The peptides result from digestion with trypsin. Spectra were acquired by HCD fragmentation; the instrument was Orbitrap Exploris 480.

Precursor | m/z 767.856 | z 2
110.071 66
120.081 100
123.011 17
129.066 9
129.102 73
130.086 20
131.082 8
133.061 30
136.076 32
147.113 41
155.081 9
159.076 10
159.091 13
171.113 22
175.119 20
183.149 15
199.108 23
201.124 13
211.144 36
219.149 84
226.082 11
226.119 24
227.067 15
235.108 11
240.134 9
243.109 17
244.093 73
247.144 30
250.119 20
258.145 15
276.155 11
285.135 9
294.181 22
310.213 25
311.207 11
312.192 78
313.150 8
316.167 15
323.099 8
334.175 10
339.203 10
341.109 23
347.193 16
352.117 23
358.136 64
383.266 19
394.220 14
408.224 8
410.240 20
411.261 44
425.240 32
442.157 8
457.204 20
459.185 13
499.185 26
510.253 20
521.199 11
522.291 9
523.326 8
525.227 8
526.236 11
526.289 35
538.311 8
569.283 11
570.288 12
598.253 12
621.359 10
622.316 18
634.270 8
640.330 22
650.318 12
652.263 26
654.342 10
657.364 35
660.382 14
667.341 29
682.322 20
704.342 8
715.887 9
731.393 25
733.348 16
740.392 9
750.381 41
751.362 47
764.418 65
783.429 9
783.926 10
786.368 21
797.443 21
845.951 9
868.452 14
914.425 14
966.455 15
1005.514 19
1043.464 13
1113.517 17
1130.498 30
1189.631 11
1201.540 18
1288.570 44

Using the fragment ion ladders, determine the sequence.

Precursor record: m/z 767.856 | charge 2+ | neutral mass 1533.697 Da.

y ladder from the C-terminus, baseline water + proton = 19.018:
y1 147.113: +128.095 = K
y2 276.155: +129.042 = E
y3 347.193: +71.038 = A
y4 510.253: +163.060 = Y
y6 786.368: +276.115 = a gap consistent with E + F
y7 914.425: +128.057 = Q
y8 1043.464: +129.039 = E
y9 1130.498: +87.034 = S
y10 1201.540: +71.042 = A
y11 1288.570: +87.030 = S
Difference between MH+ and the last y ion: 246.13 = a gap consistent with F + V

Start at 1.007 (a proton) and follow the b series from the N-terminus:
b2 247.144: +246.137 = a gap consistent with F + V
b3 334.175: +87.031 = S

What the steps support is [246.137 Da]SASEQ[276.115 Da]YAEK; they leave the rest open.

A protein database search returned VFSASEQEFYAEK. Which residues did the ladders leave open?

- VF: calculated 246.137, observed 246.137
- EF: calculated 276.111, observed 276.115
Its calculated mass is 1533.699 Da, and the precursor gives 1533.697.

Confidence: almost certain
Fragment ions: 120.081 = imm(F), 219.149 = a2, 129.102 = y1-H2O, 1288.570 = y11, 147.113 = y1, 136.076 = imm(Y), 247.144 = b2, 1130.498 = y9, 786.368 = y6, 130.086 = y1-NH3, 510.253 = y4, 1201.540 = y10, 347.193 = y3, 316.167 = b3-H2O, 258.145 = y2-H2O, 914.425 = y7, 1043.464 = y8, 276.155 = y2, 334.175 = b3